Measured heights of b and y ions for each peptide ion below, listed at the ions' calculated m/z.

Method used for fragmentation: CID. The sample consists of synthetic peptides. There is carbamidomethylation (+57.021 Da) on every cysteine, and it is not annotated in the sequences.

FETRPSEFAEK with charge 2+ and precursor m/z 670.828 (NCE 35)
* 276.1554: 4.0 y_2
* 277.1183: 2.0 b_2
* 347.1925: 4.0 y_3
* 494.2609: 17.0 y_4
* 497.7351: 4.0 b_8++
* 532.7722: 100.0 y_9++
* 534.2671: 11.0 b_4
* 597.2935: 5.0 y_10++
* 631.3198: 2.0 b_5
* 718.3519: 3.0 b_6
* 807.3883: 15.0 y_7
* 847.3945: 25.0 b_7
* 994.4629: 12.0 b_8
* 1064.5371: 4.0 y_9
* 1065.5000: 27.0 b_9
* 1194.5426: 38.0 b_10

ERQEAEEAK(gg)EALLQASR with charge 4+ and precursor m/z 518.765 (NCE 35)
* 175.1190: 3.0 y_1
* 231.1270: 7.0 y_4++
* 262.1510: 13.0 y_2
* 286.1510: 1.0 b_2
* 287.6690: 24.0 y_5++
* 307.6483: 3.0 b_5++
* 333.1881: 51.0 y_3
* 344.2110: 7.0 y_6++
* 372.1696: 9.0 b_6++
* 379.7296: 3.0 y_7++
* 395.8547: 2.0 b_9+++
* 400.8947: 2.0 y_10+++
* 414.2096: 1.0 b_3
* 436.6909: 17.0 b_7++
* 438.8689: 2.0 b_10+++
* 444.2509: 15.0 y_8++
* 461.2467: 100.0 y_4
* 462.5479: 28.0 b_11+++
* 472.2094: 21.0 b_8++
* 486.9231: 4.0 y_12+++
* 500.2426: 35.0 b_12+++
* 510.6021: 14.0 y_13+++
* 537.9373: 55.0 b_13+++
* 543.2521: 4.0 b_4
* 565.3198: 25.0 y_9++
* 574.3307: 25.0 y_5
* 580.6235: 22.0 b_14+++
* 593.2784: 8.0 b_9++
* 596.3025: 7.0 y_15+++
* 600.8384: 17.0 y_10++
* 604.3025: 21.0 b_15+++
* 614.2892: 10.0 b_5
* 633.3132: 4.0 b_16+++
* 648.3362: 5.0 y_16+++
* 657.7997: 10.0 b_10++
* 665.3597: 33.0 y_11++
* 687.4148: 3.0 y_6
* 693.3182: 44.0 b_11++
* 729.8810: 9.0 y_12++
* 743.3318: 6.0 b_6
* 749.8602: 90.0 b_12++
* 806.4023: 27.0 b_13++
* 870.4316: 5.0 b_14++
* 872.3745: 2.0 b_7
* 943.4116: 2.0 b_8

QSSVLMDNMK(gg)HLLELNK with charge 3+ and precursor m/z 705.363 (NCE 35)
* 216.0979: 2.0 b_2
* 261.1557: 12.0 y_2
* 303.1299: 4.0 b_3
* 374.2398: 20.0 y_3
* 402.1983: 1.0 b_4
* 433.7584: 9.0 y_7++
* 503.2824: 14.0 y_4
* 515.2824: 3.0 b_5
* 554.8273: 13.0 y_8++
* 616.3665: 27.0 y_5
* 620.3475: 18.0 y_9++
* 624.7892: 4.0 b_10++
* 646.3229: 5.0 b_6
* 677.3690: 65.0 y_10++
* 693.3187: 94.0 b_11++
* 729.4505: 12.0 y_6
* 734.8824: 97.0 y_11++
* 749.8607: 3.0 b_12++
* 761.3498: 4.0 b_7
* 800.4027: 91.0 y_12++
* 806.4027: 6.0 b_13++
* 856.9448: 100.0 y_13++
* 866.5094: 16.0 y_7
* 870.9240: 4.0 b_14++
* 875.3928: 4.0 b_8
* 906.4789: 18.0 y_14++
* 927.4661: 11.0 b_15++
* 949.9950: 64.0 y_15++
* 984.4875: 17.0 b_16++
* 993.5110: 13.0 y_16++
* 1006.4332: 4.0 b_9
* 1108.6473: 3.0 y_8

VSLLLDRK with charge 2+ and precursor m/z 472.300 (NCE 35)
* 147.1128: 4.0 y_1
* 187.1077: 9.0 b_2
* 266.1661: 1.0 y_4++
* 300.1918: 16.0 b_3
* 303.2139: 96.0 y_2
* 322.7081: 8.0 y_5++
* 379.2502: 90.0 y_6++
* 399.2476: 5.0 b_7++
* 413.2758: 20.0 b_4
* 418.2408: 41.0 y_3
* 422.7662: 91.0 y_7++
* 526.3599: 5.0 b_5
* 531.3250: 100.0 y_4
* 641.3868: 29.0 b_6
* 644.4090: 73.0 y_5
* 757.4930: 29.0 y_6
* 797.4880: 17.0 b_7
* 844.5251: 10.0 y_7

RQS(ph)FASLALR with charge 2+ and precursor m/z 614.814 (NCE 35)
* 175.1190: 4.0 y_1
* 285.1670: 36.0 b_2
* 288.2030: 13.0 y_2
* 359.2401: 33.0 y_3
* 379.1551: 1.0 b_6++
* 435.6971: 2.0 b_7++
* 452.1653: 3.0 b_3
* 471.2157: 3.0 b_8++
* 472.3242: 17.0 y_4
* 527.7577: 5.0 b_9++
* 536.7630: 3.0 y_9++
* 559.3562: 27.0 y_5
* 599.2338: 8.0 b_4
* 630.3933: 30.0 y_6
* 670.2709: 22.0 b_5
* 777.4617: 100.0 y_7
* 870.3870: 4.0 b_7
* 941.4241: 10.0 b_8
* 944.4601: 35.0 y_8
* 1054.5082: 16.0 b_9
* 1072.5187: 4.0 y_9

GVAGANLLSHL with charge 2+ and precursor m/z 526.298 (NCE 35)
* 157.0972: 5.0 b_2
* 228.1343: 9.0 b_3
* 269.1608: 10.0 y_2
* 285.1557: 5.0 b_4
* 356.1928: 47.0 y_3
* 384.2242: 1.0 y_7++
* 448.2534: 100.0 y_9++
* 460.7511: 72.0 b_10++
* 469.2769: 44.0 y_4
* 470.2358: 12.0 b_6
* 497.7876: 1.0 y_10++
* 582.3610: 17.0 y_5
* 583.3198: 17.0 b_7
* 696.4039: 49.0 y_6
* 767.4410: 16.0 y_7
* 783.4359: 8.0 b_9
* 824.4625: 46.0 y_8
* 895.4996: 57.0 y_9
* 920.4948: 12.0 b_10

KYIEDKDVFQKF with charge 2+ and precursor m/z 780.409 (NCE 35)
* 292.1656: 3.0 b_2
* 294.1812: 8.0 y_2
* 392.2054: 14.0 y_6++
* 405.2496: 8.0 b_3
* 422.2398: 3.0 y_3
* 446.7242: 1.0 b_7++
* 456.2529: 4.0 y_7++
* 513.7664: 2.0 y_8++
* 534.2922: 8.0 b_4
* 569.3082: 8.0 y_4
* 569.7926: 5.0 b_9++
* 578.2877: 4.0 y_9++
* 633.8219: 14.0 b_10++
* 634.8297: 18.0 y_10++
* 649.3192: 21.0 b_5
* 668.3766: 15.0 y_5
* 697.8694: 76.0 b_11++
* 716.3614: 100.0 y_11++
* 892.4411: 9.0 b_7
* 911.4985: 18.0 y_7
* 991.5095: 13.0 b_8
* 1026.5255: 10.0 y_8
* 1138.5779: 17.0 b_9
* 1155.5681: 11.0 y_9
* 1266.6365: 22.0 b_10
* 1268.6521: 11.0 y_10
* 1431.7155: 5.0 y_11

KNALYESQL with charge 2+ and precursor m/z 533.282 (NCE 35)
* 214.1368: 2.1 b_4++
* 243.1452: 4.2 b_2
* 314.1823: 2.1 b_3
* 347.1925: 7.3 y_3
* 403.7058: 7.3 b_7++
* 427.2664: 4.2 b_4
* 467.7351: 100.0 b_8++
* 476.2351: 13.5 y_4
* 590.3297: 15.6 b_5
* 639.2985: 3.1 y_5
* 719.3723: 16.7 b_6
* 752.3825: 5.2 y_6
* 806.4043: 13.5 b_7
* 823.4196: 9.4 y_7
* 934.4629: 38.5 b_8
* 937.4625: 8.3 y_8

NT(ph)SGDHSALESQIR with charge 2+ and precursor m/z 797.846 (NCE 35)
* 288.2030: 2.0 y_2
* 296.0642: 2.0 b_2
* 383.0963: 1.0 b_3
* 416.2616: 6.0 y_3
* 440.1177: 2.0 b_4
* 482.1820: 1.0 b_9++
* 503.2936: 45.0 y_4
* 520.7778: 12.0 y_9++
* 555.1447: 5.0 b_5
* 578.2913: 4.0 y_10++
* 606.8020: 20.0 y_11++
* 632.3362: 27.0 y_5
* 650.3180: 100.0 y_12++
* 654.2486: 3.0 b_12++
* 692.2036: 52.0 b_6
* 710.7906: 4.0 b_13++
* 740.8250: 55.0 y_13++
* 745.4203: 22.0 y_6
* 779.2356: 49.0 b_7
* 816.4574: 14.0 y_7
* 850.2727: 2.0 b_8
* 903.4894: 29.0 y_8
* 963.3568: 6.0 b_9
* 1040.5483: 30.0 y_9
* 1092.3994: 16.0 b_10
* 1155.5753: 3.0 y_10
* 1212.5967: 12.0 y_11
* 1420.5740: 6.0 b_13

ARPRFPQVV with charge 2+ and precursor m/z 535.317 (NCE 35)
* 217.1547: 6.0 y_2
* 228.1455: 21.0 b_2
* 241.1533: 3.0 b_4++
* 314.6875: 2.0 b_5++
* 325.1983: 9.0 b_3
* 345.2133: 2.0 y_3
* 363.2139: 13.0 b_6++
* 373.2214: 2.0 y_6++
* 421.7478: 4.0 y_7++
* 427.2432: 32.0 b_7++
* 442.2660: 13.0 y_4
* 476.7774: 33.0 b_8++
* 481.2994: 9.0 b_4
* 499.7983: 10.0 y_8++
* 589.3344: 7.0 y_5
* 628.3678: 7.0 b_5
* 725.4205: 5.0 b_6
* 842.4883: 100.0 y_7
* 853.4791: 2.0 b_7